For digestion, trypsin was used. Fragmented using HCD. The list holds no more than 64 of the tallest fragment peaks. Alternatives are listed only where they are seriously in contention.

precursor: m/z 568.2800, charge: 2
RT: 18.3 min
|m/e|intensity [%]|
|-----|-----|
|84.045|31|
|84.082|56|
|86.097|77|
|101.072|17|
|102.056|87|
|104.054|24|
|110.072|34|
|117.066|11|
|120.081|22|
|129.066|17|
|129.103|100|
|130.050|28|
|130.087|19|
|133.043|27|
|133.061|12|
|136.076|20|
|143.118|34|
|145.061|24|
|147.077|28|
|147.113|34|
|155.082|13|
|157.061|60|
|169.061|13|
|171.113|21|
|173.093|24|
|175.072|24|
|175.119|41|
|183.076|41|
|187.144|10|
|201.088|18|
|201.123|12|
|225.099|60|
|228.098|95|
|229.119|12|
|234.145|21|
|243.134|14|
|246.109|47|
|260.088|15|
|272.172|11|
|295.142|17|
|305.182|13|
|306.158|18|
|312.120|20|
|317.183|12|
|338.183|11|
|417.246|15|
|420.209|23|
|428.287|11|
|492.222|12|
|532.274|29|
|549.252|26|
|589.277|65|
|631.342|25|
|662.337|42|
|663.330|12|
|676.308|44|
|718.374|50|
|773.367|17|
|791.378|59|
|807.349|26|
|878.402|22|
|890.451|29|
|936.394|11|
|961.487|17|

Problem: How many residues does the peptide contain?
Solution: 11 amino acid residues.

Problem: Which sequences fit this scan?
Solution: SSAVELEDASK
Conf.: 99%

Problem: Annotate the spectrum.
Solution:
147.11	y1
234.15	y2
305.18	y3
420.21	y4
549.25	y5
662.34	y6
791.38	y7
890.45	y8
961.49	y9
175.07	b2
246.11	b3
129.10	y1-H2O
130.09	y1-NH3
773.37	y7-H2O
157.06	b2-H2O
228.10	b3-H2O
147.08	a2
84.05	E-H2O immonium
84.08	K-NH3 immonium
86.10	L/I immonium
102.06	E immonium

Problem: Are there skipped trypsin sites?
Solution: Missed sites: 0.

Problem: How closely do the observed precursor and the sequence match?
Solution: The calculated m/z equals 568.2775; accordingly, the error equals +4.4 ppm.

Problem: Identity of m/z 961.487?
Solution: m/z 961.487 is identified as y9, representing the last 9 residues (AVELEDASK), charge 1+.